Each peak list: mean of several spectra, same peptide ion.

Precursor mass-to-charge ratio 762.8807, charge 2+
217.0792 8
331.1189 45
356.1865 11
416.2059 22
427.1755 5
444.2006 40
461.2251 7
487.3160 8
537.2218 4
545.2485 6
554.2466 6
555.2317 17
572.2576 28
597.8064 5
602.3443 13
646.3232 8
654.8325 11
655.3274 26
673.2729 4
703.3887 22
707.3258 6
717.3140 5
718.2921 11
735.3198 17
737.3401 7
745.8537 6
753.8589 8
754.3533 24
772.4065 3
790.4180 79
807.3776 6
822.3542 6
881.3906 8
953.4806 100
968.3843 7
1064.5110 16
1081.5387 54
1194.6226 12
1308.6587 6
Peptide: SENLQYSTDQLVK
Match confidence: very strong, 99%
Mods: none
Calculated monoisotopic mass: 1523.7468 Da
Backbone bonds with an ion: 8 of 12
Order taken from the database: S1-E2, Q10-K13
Ion assignments: 487.3160 [y4+]; 602.3443 [y5+]; 703.3887 [y6+]; 790.4180 [y7+]; 953.4806 [y8+]; 1081.5387 [y9+]; 1194.6226 [y10+]; 597.8064 [y10++]; 1308.6587 [y11+]; 654.8325 [y11++]; 217.0792 [b2+]; 331.1189 [b3+]; 444.2006 [b4+]; 572.2576 [b5+]; 735.3198 [b6+]; 822.3542 [b7+]; 772.4065 [y7-H2O+]; 1064.5110 [y9-NH3+]; 646.3232 [y11-NH3++]; 427.1755 [b4-NH3+]; 554.2466 [b5-H2O+]; 555.2317 [b5-NH3+]; 717.3140 [b6-H2O+]; 718.2921 [b6-NH3+]; 416.2059 [a4+]; 707.3258 [a6+]; 753.8589 [parent-H2O++]; 754.3533 [parent-NH3++]; 356.1865 [internal-NLQ]

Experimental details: The specimen is from Zea mays. Fragmentation | CID.